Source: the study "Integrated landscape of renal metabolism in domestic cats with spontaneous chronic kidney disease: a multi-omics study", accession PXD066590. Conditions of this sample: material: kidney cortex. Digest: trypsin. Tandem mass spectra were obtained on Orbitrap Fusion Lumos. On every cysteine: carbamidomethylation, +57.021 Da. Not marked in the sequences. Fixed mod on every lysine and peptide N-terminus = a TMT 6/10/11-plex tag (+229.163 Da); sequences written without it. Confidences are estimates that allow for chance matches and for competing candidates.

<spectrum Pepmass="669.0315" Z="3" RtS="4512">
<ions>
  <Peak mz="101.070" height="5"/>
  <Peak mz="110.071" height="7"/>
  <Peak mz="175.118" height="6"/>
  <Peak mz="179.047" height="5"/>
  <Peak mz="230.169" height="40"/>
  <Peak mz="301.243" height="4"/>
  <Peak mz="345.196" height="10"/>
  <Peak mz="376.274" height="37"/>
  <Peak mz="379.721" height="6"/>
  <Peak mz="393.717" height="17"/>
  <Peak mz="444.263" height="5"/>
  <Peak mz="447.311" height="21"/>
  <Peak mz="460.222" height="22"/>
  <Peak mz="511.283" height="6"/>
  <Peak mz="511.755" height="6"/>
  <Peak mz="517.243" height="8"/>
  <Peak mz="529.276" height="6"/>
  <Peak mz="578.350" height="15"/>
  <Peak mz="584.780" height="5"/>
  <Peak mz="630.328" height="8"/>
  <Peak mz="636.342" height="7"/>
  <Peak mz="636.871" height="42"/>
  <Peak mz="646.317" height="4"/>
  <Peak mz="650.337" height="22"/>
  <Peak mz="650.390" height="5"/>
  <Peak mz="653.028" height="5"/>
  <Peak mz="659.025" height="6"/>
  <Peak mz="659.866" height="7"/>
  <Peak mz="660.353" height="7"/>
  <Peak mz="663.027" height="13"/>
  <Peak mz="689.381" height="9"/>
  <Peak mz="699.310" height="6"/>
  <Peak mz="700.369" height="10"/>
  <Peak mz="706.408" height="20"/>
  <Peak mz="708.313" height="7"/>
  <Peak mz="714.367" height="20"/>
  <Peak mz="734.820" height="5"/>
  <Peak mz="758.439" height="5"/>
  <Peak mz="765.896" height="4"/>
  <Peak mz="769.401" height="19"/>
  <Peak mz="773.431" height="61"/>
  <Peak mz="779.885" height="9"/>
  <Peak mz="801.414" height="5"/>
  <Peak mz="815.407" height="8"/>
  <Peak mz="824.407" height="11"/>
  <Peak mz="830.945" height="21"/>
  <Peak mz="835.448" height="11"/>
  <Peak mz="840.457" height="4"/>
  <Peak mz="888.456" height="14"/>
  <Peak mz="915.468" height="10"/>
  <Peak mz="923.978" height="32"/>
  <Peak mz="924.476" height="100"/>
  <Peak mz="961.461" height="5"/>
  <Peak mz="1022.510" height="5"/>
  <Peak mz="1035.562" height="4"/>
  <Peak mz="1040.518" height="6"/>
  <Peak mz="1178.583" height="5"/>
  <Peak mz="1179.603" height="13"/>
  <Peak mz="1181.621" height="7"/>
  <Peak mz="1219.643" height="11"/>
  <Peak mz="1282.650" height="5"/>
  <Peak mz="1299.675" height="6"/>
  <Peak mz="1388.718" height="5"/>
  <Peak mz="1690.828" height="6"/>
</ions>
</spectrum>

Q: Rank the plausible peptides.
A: DN[Deamidated]GIRPSSLEQMAK 99%

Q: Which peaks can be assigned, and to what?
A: 773.431 y12++, 230.169 whole tag, 376.274 y1, 650.337 b10++, 460.222 b2, 830.945 y13++, 447.311 y2, 706.408 y4, 714.367 b11++, 769.401 b5-NH3, 393.717 b5++, 578.350 y3, 663.027 prec-H2O+++, 835.448 y5, 1219.643 y9, 345.196 b1, 689.381 y4-NH3, 779.885 b12++, 630.328 b4, 517.243 b3, 815.407 b13++, 1040.518 b8-NH3, 1299.675 b10, 529.276 b8++, 101.070 immonium Q, 1282.650 b10-NH3, 1035.562 y7